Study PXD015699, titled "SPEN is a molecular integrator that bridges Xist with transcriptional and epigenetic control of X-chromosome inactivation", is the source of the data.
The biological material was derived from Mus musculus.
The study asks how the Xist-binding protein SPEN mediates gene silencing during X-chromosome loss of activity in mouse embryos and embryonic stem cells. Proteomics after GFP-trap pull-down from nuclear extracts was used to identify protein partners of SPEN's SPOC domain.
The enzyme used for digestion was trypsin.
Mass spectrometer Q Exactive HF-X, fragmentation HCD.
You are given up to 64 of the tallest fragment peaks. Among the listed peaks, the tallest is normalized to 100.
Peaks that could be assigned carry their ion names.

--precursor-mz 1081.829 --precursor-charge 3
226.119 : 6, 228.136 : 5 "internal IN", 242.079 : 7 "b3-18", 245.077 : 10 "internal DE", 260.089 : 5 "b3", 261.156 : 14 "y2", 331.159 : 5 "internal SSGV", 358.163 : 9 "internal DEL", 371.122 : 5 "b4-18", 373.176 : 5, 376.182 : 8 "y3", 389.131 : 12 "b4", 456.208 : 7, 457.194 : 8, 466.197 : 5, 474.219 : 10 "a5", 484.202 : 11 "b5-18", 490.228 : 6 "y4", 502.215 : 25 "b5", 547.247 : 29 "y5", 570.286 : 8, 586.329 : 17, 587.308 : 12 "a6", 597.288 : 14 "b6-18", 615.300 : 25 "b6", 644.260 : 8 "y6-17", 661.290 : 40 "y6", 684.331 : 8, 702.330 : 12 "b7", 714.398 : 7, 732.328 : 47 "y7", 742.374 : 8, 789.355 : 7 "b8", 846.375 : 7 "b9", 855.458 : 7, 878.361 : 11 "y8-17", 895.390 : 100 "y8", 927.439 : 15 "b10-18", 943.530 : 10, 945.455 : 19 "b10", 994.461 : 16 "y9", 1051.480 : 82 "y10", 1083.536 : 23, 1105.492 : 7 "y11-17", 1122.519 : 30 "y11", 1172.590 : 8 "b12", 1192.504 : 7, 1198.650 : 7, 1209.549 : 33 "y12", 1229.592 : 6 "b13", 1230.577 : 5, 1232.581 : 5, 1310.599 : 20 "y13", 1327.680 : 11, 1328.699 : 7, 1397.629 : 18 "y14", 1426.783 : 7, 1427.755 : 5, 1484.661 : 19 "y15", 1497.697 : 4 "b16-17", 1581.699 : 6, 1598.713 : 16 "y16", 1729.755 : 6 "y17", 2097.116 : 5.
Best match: GSDELLSSGVINGPSTMNSSTSAGVYANGNDNK [0.99]
PTMs: none | Chemical formula: C131H211N39O55S | Monoisotopic mass: 3242.4633 Da | Explained intensity: 80% | Backbone bonds with an ion: 26 of 32 | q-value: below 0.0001 | From protein: Polypyrimidine tract-binding protein 3 (Ptbp3, G3UXA6) | Species: Mus musculus